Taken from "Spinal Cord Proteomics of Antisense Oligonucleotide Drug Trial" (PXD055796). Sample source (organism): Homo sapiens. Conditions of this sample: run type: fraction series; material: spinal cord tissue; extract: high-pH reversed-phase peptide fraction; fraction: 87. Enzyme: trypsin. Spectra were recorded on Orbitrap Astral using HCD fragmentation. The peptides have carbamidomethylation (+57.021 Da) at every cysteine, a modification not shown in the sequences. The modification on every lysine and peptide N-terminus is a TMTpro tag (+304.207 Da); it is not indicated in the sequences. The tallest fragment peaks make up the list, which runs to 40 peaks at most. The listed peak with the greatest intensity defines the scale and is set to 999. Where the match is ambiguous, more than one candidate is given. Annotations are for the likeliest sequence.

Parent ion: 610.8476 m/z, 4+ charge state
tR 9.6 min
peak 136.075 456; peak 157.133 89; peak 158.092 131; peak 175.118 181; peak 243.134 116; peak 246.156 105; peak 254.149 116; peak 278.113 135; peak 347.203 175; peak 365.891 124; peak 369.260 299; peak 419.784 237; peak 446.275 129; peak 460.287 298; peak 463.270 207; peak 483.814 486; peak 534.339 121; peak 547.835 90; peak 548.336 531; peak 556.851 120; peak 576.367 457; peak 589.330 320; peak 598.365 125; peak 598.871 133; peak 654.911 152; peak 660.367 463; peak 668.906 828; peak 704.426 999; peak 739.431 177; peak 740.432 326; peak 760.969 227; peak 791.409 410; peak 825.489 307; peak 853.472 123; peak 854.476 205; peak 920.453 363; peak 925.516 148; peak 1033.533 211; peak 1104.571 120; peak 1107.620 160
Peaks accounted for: y1 175.118, y2 246.156, y3 347.203, y4 460.287, y5 589.330, y6 660.367, y7 791.409, y8 920.453, y9 1033.533, y10 1104.571, b1++ 369.260, b2++ 419.784, b3++ 483.814, b4++ 548.336, b6++ 668.906, b7++ 704.426, b8++ 760.969, b9++ 825.489, y1-NH3 158.092, LE internal 243.134
First choice: KTQEQLALEMAELTAR, probability 99%
Elemental formula: C93[13C]14H184N24[15N]4O33S | Calculated mass: 2439.3652 Da | Matched intensity: 65% | Bonds covered: 14 of 15 | Precursor neutral mass: 2439.361 Da | Order not fixed by the main ion series: Q5-L6